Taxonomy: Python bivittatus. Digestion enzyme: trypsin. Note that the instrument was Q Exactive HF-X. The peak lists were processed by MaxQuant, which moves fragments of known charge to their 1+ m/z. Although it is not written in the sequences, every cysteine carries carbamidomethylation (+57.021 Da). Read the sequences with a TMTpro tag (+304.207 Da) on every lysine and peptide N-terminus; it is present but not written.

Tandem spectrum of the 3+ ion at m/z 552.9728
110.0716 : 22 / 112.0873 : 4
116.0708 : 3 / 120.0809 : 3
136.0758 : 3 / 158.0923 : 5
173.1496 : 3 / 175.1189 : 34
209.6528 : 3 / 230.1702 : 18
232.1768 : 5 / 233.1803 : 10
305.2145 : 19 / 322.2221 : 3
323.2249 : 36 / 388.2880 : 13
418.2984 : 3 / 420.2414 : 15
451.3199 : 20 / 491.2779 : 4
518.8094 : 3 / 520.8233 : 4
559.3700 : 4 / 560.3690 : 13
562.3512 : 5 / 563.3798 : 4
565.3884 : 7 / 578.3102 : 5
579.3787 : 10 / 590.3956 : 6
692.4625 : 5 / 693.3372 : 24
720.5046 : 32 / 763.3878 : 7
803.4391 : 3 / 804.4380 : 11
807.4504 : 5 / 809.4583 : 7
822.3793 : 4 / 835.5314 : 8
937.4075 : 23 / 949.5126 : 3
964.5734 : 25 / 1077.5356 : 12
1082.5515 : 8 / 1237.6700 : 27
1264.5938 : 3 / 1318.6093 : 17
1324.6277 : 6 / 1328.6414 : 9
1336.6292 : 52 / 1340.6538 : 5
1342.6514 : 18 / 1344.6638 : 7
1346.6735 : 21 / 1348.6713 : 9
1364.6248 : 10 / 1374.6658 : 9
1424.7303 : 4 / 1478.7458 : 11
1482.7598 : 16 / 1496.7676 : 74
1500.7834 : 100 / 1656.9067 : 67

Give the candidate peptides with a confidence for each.
DASDEDLKR
Assignment confidence: 0.99
Other candidates: n/a

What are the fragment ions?
| m/z | ion |
|---|---|
| 1656.9067 | parent+ |
| 175.1189 | y_1+ |
| 720.5046 | y_3+ |
| 1237.6700 | y_8+ |
| 964.5734 | y_5+ |
| 693.3372 | b_4+ |
| 937.4075 | b_6+ |
| 305.2145 | whole tag |
| 420.2414 | b_1+ |
| 835.5314 | y_4+ |
| 590.3956 | y_2-NH3+ |
| 578.3102 | b_3+ |
| 158.0923 | y_1-NH3+ |
| 491.2779 | b_2+ |
| 822.3793 | b_5+ |
| 112.0873 | R-NH3 immonium |

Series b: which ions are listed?
b1, b2, b3, b4, b5 and b6.